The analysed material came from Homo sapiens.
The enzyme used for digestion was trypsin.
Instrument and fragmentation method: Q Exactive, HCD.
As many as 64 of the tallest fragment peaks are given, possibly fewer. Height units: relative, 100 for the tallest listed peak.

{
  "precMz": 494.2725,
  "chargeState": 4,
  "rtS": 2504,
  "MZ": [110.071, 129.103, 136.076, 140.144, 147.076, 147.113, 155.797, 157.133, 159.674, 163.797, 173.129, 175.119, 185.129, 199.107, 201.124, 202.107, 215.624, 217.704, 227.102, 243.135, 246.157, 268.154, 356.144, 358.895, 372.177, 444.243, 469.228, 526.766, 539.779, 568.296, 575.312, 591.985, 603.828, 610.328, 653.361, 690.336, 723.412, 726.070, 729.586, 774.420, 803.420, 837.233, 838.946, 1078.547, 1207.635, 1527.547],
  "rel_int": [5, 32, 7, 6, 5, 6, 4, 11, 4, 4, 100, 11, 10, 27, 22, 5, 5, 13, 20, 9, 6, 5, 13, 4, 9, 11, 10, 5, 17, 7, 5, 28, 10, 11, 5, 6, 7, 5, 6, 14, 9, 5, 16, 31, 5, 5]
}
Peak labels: 175.12 = y1 +R, 610.33 = y4 +SK(cam)Y, 723.41 = y5 +L, 1078.55 = y8 +PEE, 539.78 = y8++, 603.83 = y9++ +K, 653.36 = y10++ +V, 774.42 = y12++ +EL, 838.95 = y13++ +E, 591.99 = y14+++ +P, 444.24 = y14++++, 201.12 = b2 +TV, 173.13 = a2, 199.11 = int(PE-CO), 227.10 = int(PE), 243.14 = int(EL), 356.14 = int(PEE), 372.18 = int(EEL), 469.23 = int(PEEL), 568.30 = int(PEELV), 136.08 = imm(Y)
Candidates, best first:
1) TVPEELVKPEELSK(cam)YR (prob. 70%)
2) another sequence or form (prob. 30%)
Measured neutral mass: 1973.061 Da